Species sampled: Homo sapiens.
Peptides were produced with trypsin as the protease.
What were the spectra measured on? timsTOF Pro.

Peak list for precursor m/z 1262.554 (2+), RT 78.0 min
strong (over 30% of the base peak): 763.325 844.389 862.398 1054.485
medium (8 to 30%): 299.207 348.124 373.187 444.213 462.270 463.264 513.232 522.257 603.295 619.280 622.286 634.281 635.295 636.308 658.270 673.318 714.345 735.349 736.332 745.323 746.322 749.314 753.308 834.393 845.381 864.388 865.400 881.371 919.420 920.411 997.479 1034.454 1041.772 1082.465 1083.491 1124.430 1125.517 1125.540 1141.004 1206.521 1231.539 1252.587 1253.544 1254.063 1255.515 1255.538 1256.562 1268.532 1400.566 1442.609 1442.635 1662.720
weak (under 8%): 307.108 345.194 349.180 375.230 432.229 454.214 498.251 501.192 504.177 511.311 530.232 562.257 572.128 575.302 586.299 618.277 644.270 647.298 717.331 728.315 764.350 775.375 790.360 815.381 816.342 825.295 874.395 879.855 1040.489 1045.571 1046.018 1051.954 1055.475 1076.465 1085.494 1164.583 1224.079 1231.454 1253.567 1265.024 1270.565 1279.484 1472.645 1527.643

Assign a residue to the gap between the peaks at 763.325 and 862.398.
They sit 99.073 apart, and that matches valine (V) (residue mass 99.068).

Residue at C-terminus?
Lysine, symbol K.

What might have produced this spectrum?
IMQSSSEVGYDAMAGDFVNM(ox)VEK, very high, 99%

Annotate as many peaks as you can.
862.40: b8
1054.49: y9
763.33: b7
844.39: b8-H2O
919.42: b9
1662.72: y15
1254.06: p-NH3++
373.19: b3
636.31: y5
1256.56: y11
845.38: b8-NH3
1125.52: y10
745.32: b7-H2O
997.48: y8
865.40: y7-NH3
1253.54: p-H2O++
634.28: b6
1442.64: y13
1082.47: b10
522.26: y4
1268.53: b12
619.28: y5-NH3
530.23: b5-NH3
1076.47: y20++
375.23: y3
345.19: a3
1527.64: b15

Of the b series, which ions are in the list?
b3, b6, b7, b8, b9, b10, b12 and b15.

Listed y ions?
y3, y4, y5, y8, y9, y10, y11, y13, y15 and y20.

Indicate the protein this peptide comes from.
60 kDa heat shock protein, mitochondrial (HSPD1, P10809), residues 494 to 516.